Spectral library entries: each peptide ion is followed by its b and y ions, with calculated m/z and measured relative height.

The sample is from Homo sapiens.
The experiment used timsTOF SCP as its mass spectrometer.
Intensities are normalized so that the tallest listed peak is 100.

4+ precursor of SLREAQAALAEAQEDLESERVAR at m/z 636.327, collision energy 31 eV
343.185 59 (b6++) | 378.704 5 (b7++) | 414.222 50 (b8++) | 470.764 58 (b9++) | 480.267 35 (y8++) | 486.267 22 (b4+) | 506.283 37 (b10++) | 537.781 41 (y9++)
557.304 45 (b5+) | 570.804 56 (b11++) | 602.302 48 (y10++) | 666.331 56 (y11++) | 685.363 10 (b6+) | 701.850 100 (y12++) | 717.400 22 (y6+) | 756.400 10 (b7+)
766.371 36 (y13++) | 801.890 38 (y14++) | 827.437 33 (b8+) | 858.432 35 (y15++) | 940.521 24 (b9+)

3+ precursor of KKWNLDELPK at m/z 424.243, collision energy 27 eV
244.166 31 (y2+) | 357.250 99 (y3+) | 393.219 70 (b6++) | 443.277 49 (b3+) | 486.292 100 (y4+) | 514.282 62 (b8++) | 557.319 55 (b4+) | 601.319 63 (y5+)
714.403 60 (y6+) | 828.446 48 (y7+) | 914.473 43 (b7+) | 1027.557 41 (b8+)

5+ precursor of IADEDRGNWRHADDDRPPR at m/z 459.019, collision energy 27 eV
263.166 84 (y4++) | 320.680 92 (y5++) | 369.224 42 (y3+) | 378.193 100 (y6++) | 525.326 30 (y4+) | 539.755 86 (y9++) | 757.348 32 (b7+) | 1078.502 52 (y9+)

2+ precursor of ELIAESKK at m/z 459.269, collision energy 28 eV
243.134 28 (b2+) | 362.240 95 (y3+) | 491.282 30 (y4+) | 556.298 43 (b5+) | 562.320 100 (y5+) | 643.330 51 (b6+) | 675.404 89 (y6+) | 771.425 26 (b7+)
788.488 32 (y7+)

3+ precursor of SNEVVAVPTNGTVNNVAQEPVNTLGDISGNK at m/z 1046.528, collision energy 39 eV
331.125 48 (b3+) | 405.209 19 (y4+) | 529.262 89 (b5+) | 600.299 56 (b6+) | 690.342 83 (y7+) | 699.367 63 (b7+) | 935.469 100 (y18++) | 1018.516 62 (y10+)

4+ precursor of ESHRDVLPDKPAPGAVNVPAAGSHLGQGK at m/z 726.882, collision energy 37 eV
332.193 72 (y3+) | 362.672 84 (b6++) | 389.214 70 (y4+) | 419.214 72 (b7++) | 427.728 99 (y9++) | 463.246 71 (y10++) | 502.298 55 (y5+) | 511.773 100 (y11++)
525.254 88 (b9++) | 561.307 82 (y12++) | 589.302 72 (b10++) | 625.269 80 (b5+) | 639.357 77 (y6+) | 667.862 7 (y14++) | 673.347 72 (b12++) | 724.337 31 (b6+)
726.389 39 (y7+) | 731.892 19 (y16++) | 780.418 87 (y17++) | 783.411 78 (y8+) | 835.436 87 (b16++) | 837.421 31 (b7+) | 854.448 87 (y9+) | 864.463 77 (y19++)
892.458 61 (b17++) | 925.485 30 (y10+) | 928.510 78 (y20++) | 941.992 27 (b18++) | 1022.538 41 (y11+) | 1049.501 51 (b9+)

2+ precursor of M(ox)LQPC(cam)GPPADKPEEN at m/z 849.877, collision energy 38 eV
261.127 68 (b2+) | 389.185 100 (b3+) | 486.238 47 (b4+) | 616.294 25 (y5+) | 703.290 53 (b6+) | 731.321 49 (y6+) | 800.343 17 (b7+) | 897.396 17 (b8+)
899.411 50 (y8+) | 996.463 14 (y9+) | 1053.485 25 (y10+) | 1083.460 25 (b10+) | 1310.568 33 (y12+)

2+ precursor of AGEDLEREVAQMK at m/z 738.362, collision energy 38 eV
278.153 80 (y2+) | 406.212 92 (y3+) | 477.249 62 (y4+) | 486.219 94 (b5+) | 576.317 42 (y5+) | 705.360 100 (y6+) | 999.474 55 (b9+) | 1198.570 69 (b11+)

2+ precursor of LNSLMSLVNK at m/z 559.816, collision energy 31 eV
228.134 43 (b2+) | 261.156 52 (y2+) | 315.166 64 (b3+) | 360.224 65 (y3+) | 428.250 62 (b4+) | 473.308 31 (y4+) | 559.291 57 (b5+) | 560.340 100 (y5+)
646.323 49 (b6+) | 691.381 58 (y6+) | 759.407 42 (b7+) | 804.465 32 (y7+) | 858.475 37 (b8+) | 891.497 46 (y8+) | 1005.540 35 (y9+)

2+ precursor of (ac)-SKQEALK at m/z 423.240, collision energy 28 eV
260.197 11 (y2+) | 331.234 11 (y3+) | 386.203 7 (b3+) | 460.277 12 (y4+) | 515.246 50 (b4+) | 586.283 100 (b5+) | 699.367 40 (b6+) | 716.430 9 (y6+)

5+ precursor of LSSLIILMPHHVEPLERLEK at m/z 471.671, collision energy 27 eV
288.155 100 (b3+) | 401.239 60 (b4+) | 442.764 75 (y7++) | 514.324 69 (b5+) | 545.341 50 (y4+) | 625.349 90 (y10++) | 627.408 74 (b6+) | 674.383 21 (y5+)
693.878 66 (y11++) | 742.404 61 (y12++) | 787.467 54 (y6+) | 864.467 75 (y14++) | 884.520 45 (y7+) | 1013.563 67 (y8+)

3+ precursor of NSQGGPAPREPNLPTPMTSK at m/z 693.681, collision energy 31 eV
330.141 44 (b3+) | 381.197 100 (y7++) | 387.162 45 (b4+) | 563.286 78 (y5+) | 603.286 78 (b12++) | 612.274 79 (b7+) | 659.829 49 (b13++) | 734.385 83 (y13++)
761.386 99 (y7+) | 818.430 80 (y15++) | 846.941 65 (y16++) | 874.470 86 (y8+) | 875.451 69 (y17++) | 939.481 34 (y18++) | 988.513 36 (y9+)